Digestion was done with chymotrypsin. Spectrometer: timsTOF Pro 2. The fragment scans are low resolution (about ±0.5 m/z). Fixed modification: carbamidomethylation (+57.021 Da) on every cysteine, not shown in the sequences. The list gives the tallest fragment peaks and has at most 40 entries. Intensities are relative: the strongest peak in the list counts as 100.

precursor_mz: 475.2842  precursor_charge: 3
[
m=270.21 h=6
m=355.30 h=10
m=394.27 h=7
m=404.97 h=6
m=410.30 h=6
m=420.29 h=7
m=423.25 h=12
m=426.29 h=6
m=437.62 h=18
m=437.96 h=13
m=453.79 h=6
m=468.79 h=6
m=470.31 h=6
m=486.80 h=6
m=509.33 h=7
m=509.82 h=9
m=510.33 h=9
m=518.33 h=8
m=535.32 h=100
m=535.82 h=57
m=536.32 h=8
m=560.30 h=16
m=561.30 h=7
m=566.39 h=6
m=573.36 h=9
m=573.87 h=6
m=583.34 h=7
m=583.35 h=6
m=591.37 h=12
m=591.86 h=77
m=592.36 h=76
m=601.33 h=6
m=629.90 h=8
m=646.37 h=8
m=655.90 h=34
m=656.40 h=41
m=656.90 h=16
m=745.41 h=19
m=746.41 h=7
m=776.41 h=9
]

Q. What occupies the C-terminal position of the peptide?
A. Phenylalanine (F)

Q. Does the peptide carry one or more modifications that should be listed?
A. The answer is no.

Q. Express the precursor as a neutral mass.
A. 1422.831 Da = 3 × (m/z − 1.00728).

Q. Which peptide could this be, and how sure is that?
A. IKLPNLGKHEKF - confident

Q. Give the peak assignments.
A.
355.30 b3
423.25 y3
437.62 y11³⁺
486.80 y8²⁺
535.32 y9²⁺
560.30 y4
561.30 y4 13C
566.39 b5
591.86 y10²⁺
629.90 b11²⁺
655.90 y11²⁺
745.41 y6
746.41 y6 13C

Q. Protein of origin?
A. Creatine kinase B-type (CKB, P12277), residues 297 to 308.

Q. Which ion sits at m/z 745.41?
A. You are looking at y6 at m/z 745.41, which corresponds to the last 6 residues (GKHEKF), charge 1+.